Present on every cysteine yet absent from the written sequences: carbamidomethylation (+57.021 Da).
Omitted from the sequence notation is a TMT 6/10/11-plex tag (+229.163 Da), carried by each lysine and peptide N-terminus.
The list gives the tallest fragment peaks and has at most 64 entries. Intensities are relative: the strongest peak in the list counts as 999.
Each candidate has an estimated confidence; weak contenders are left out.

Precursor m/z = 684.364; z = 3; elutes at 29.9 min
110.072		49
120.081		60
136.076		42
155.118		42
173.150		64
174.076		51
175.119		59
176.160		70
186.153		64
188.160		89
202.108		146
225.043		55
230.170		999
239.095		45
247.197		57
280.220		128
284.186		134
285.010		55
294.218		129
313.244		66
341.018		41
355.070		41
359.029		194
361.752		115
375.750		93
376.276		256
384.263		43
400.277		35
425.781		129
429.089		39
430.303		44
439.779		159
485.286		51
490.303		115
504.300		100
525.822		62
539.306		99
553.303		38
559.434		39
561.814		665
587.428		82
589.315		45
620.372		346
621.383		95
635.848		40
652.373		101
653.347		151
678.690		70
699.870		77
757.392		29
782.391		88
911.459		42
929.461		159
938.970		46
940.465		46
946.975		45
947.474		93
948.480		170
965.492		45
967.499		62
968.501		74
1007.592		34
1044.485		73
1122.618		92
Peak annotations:
230.170: tag ion
561.814: b5²⁺
376.276: y1
439.779: b3²⁺
929.461: y5
653.347: y3
294.218: b1²⁺
504.300: b4²⁺
539.306: y2
375.750: b2²⁺
1122.618: b5
782.391: y4
587.428: b1
699.870: b7²⁺
1044.485: y6
678.690: precursor-NH3³⁺
120.081: Imm-F
136.076: Imm-Y
559.434: a1
553.303: b5-NH3²⁺
1007.592: b4
Proposed peptide: KYQEDFENM(diox)K
Confidence: 90%
Runners-up: none found
Modifications: dioxidation on M9; Theoretical neutral mass: 2050.0650 Da; Explained intensity: 51%; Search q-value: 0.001; Precursor neutral mass: 2050.070 Da; Order taken from the database: none

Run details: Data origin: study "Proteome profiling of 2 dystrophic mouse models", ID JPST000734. organism=Mus musculus. Experimental condition: strain: C57BL/6 background; material: tibialis anterior muscle; health: mixed: healthy and Duchenne muscular dystrophy models; time: 80 weeks of age; multiplexed genotypes: wild type, mdx, mdx52 (3 mice each); fraction: IEF fraction 70. Digested with trypsin. Mass spectrometer: Q Exactive. Fragmentation method: HCD.